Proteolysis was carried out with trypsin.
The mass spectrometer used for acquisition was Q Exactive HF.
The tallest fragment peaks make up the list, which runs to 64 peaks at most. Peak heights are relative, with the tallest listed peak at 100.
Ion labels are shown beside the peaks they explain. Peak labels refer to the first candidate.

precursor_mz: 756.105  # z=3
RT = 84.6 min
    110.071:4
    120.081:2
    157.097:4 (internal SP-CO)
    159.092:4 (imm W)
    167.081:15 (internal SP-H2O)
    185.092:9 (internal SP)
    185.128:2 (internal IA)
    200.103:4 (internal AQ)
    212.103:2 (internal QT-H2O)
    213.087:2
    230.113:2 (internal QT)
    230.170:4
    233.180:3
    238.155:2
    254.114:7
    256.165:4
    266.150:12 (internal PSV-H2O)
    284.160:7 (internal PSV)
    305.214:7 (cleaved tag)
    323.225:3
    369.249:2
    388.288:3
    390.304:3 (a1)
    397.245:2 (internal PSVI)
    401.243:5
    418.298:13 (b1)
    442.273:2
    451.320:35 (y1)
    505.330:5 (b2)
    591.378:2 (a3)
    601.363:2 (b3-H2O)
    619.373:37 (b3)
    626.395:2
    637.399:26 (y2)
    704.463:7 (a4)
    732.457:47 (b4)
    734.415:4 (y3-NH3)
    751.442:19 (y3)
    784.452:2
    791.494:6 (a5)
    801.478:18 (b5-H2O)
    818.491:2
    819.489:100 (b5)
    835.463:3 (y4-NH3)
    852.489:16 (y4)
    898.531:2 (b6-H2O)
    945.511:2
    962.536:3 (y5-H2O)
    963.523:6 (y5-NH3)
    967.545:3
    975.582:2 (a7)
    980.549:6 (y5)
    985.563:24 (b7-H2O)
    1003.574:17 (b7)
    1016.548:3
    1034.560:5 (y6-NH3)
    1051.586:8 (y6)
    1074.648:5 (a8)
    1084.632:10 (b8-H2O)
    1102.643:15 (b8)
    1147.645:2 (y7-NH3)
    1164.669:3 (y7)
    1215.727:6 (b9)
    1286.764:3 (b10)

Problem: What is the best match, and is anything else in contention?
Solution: [TMTpro]-LSNLSPSVIAQTNWK[TMTpro] - 99%